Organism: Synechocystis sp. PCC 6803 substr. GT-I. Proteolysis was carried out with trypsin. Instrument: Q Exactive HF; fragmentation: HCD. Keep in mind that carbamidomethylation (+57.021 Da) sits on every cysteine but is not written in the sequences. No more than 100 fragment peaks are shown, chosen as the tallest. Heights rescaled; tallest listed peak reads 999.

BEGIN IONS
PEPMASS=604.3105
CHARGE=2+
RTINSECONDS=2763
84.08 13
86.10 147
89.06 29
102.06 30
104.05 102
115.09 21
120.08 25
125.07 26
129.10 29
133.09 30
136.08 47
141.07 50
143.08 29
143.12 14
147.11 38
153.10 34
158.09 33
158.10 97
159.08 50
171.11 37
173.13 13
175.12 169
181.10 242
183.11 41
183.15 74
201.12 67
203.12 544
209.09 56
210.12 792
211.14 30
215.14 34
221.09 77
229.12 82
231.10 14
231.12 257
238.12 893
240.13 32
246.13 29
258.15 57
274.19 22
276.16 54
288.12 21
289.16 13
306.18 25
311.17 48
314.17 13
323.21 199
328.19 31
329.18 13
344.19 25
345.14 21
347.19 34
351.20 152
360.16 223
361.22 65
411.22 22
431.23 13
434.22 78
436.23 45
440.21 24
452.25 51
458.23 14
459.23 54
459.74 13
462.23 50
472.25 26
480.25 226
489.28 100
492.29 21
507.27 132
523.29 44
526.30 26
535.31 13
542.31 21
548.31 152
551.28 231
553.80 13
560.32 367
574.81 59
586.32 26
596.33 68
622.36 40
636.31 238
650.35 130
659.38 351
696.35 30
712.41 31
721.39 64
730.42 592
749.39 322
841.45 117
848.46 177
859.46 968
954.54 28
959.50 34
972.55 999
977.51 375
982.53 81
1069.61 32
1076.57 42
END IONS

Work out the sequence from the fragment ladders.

A precursor at m/z 604.3105 with charge 2+ means a neutral mass of 1206.606 Da.

y ladder from the C-terminus, baseline water + proton = 19.018:
y1 175.12: +156.10 = R
y2 289.16: +114.04 = N
y3 436.23: +147.07 = F
y4 507.27: +71.04 = A
y5 636.31: +129.04 = E
y6 749.39: +113.08 = L/I
y7 848.46: +99.07 = V
y8 977.51: +129.05 = E
y9 1076.57: +99.06 = V
Subtract the last y ion from the whole peptide (MH+): 131.04 = M

b series from the N-terminal end, starting value H+ (1.007):
b2 231.12: +230.11 = a mass that would fit M + V
b3 360.16: +129.04 = E
b4 459.23: +99.07 = V

The peptide MVEVIEAFNR is the match, with a theoretical mass of 1206.607 Da. The masses do not tell L from I, so that choice is not read from the ladders.

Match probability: 99%
Peak identities:
m/z 203.12: a2
m/z 977.51: y8
m/z 749.39: y6
m/z 231.12: b2
m/z 636.31: y5
m/z 360.16: b3
m/z 848.46: y7
m/z 175.12: y1
m/z 86.10: L/I immonium
m/z 507.27: y4
m/z 104.05: M immonium
m/z 459.23: b4
m/z 436.23: y3
m/z 1076.57: y9
m/z 959.50: y8-H2O
m/z 158.09: y1-NH3
m/z 328.19: internal-VEV
m/z 102.06: E immonium
m/z 120.08: F immonium
m/z 289.16: y2
m/z 314.17: internal-IEA
m/z 431.23: a4